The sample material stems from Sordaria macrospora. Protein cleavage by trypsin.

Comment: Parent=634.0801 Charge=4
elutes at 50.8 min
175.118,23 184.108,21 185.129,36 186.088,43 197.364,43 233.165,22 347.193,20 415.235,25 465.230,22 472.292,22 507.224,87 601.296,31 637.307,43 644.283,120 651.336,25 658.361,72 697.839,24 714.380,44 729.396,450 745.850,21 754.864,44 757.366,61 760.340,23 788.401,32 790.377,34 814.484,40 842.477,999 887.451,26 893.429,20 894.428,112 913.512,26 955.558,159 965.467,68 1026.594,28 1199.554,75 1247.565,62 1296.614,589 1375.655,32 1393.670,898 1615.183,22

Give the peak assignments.
* 347.19 = y3 +AEK
* 507.22 = y4 +C(cam)
* 644.28 = y5 +H
* 757.37 = y6 +I
* 894.43 = y7 +H
* 965.47 = y8 +A
* 1199.55 = y10 +SF
* 1296.61 = y11 +P
* 1393.67 = y12 +P
* 465.23 = y12^3
* 472.29 = b4
* 658.36 = b6 +AD
* 729.40 = b7 +A
* 842.48 = b8 +I
* 955.56 = b9 +I
* 1026.59 = b10 +A
* 1375.66 = y12-H2O
* 745.85 = y13-NH3^2
* 814.48 = a8
* 185.13 = int. AI
* 186.09 = int. AN
* 415.24 = int. PFVA
* 601.30 = int. PFVADA
* 637.31 = int. PPSFAH

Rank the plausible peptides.
KPFVADAIIANPPSFAHIHC(cam)AEK
Match probability: 0.99

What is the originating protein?
Glycosyltransferase family 28 N-terminal domain-containing protein (SMACR_05173, A0A8S8ZVY4), residues 265 to 287.

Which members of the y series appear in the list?
y3, y4, y5, y6, y7, y8, y10, y11 and y12.

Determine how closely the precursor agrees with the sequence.
Taking 634.0810 as the calculated m/z, the error equals -1.4 ppm.

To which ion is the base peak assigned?
Identity of m/z 842.477: b8 - the first 8 residues (KPFVADAI), charge 1+.